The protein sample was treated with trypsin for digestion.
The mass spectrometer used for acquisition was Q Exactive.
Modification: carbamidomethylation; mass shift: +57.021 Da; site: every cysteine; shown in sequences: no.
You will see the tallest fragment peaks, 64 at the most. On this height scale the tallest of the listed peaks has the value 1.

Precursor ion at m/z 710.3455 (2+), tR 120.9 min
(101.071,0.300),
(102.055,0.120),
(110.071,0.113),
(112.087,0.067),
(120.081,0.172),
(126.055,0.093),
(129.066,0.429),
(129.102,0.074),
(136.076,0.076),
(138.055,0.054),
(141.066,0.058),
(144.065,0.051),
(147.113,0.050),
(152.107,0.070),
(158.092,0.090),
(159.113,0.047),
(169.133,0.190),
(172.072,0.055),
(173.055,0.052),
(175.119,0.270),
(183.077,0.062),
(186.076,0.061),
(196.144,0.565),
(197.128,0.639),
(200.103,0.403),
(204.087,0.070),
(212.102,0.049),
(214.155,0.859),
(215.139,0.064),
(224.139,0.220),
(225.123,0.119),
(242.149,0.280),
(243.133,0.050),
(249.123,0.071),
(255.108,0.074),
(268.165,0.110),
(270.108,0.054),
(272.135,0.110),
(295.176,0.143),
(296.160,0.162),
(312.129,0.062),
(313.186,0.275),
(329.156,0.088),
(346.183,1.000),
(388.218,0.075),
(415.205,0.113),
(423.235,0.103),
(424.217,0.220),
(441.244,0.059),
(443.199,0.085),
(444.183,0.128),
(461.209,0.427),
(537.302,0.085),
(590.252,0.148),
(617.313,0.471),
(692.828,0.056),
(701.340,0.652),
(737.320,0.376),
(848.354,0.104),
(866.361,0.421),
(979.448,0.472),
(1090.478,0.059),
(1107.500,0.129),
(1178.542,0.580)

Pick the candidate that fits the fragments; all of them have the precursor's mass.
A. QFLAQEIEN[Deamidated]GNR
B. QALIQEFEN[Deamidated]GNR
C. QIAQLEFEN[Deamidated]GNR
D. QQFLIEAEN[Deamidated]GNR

C, QIAQLEFEN[Deamidated]GNR. Tally of matched b and y ions: 4 for A, 9 for B, 12 for C and 4 for D.

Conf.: 0.99
Ions assigned:
  101.071 a1
  102.055 immonium E
  112.087 immonium R-NH3
  120.081 immonium F
  158.092 y1-NH3
  172.072 internal-GN
  173.055 internal-N[Deamidated]G
  175.119 y1
  200.103 internal-AQ
  214.155 a2
  215.139 internal-LE-CO
  224.139 b2-H2O
  225.123 b2-NH3
  242.149 b2
  243.133 internal-LE
  272.135 y2-NH3
  295.176 b3-H2O
  296.160 b3-NH3
  313.186 b3
  329.156 y3-NH3
  346.183 y3
  423.235 b4-H2O
  424.217 b4-NH3
  441.244 b4
  443.199 y4-H2O
  444.183 y4-NH3
  461.209 y4
  537.302 b5-NH3
  590.252 y5
  701.340 precursor-H2O^2
  737.320 y6
  848.354 y7-H2O
  866.361 y7
  979.448 y8
  1090.478 y9-NH3
  1107.500 y9
  1178.542 y10